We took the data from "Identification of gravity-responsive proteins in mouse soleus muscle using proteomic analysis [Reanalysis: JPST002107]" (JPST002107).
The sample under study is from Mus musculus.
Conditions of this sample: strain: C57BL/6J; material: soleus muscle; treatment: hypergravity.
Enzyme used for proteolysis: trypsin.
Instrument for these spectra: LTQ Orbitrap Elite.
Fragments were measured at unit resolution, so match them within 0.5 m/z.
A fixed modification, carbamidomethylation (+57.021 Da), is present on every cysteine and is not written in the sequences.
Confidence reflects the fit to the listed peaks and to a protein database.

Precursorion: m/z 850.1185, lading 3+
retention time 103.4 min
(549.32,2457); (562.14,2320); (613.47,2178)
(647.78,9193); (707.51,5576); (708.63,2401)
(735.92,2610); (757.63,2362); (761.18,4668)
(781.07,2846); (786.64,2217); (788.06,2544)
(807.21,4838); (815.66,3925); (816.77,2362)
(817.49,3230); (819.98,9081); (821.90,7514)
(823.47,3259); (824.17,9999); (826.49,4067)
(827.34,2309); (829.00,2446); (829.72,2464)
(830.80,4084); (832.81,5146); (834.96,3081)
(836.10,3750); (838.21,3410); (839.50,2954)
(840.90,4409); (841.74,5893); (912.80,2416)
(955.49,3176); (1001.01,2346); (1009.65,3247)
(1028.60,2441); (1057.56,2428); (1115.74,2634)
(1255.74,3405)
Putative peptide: LLEGEESR(cit)INLPIQTFSALNFR (tentative)
Observed mass: 2547.334 Da
Fragment matches: y4 (549.32), y11++ (647.78), y6 (707.51), y6 iso1 (708.63), y13++ (761.18), y14++ (817.49), b16-H2O++ (912.80), y8 (955.49), b18++ (1001.01), b9 (1028.60), b19++ (1057.56), b11 (1255.74)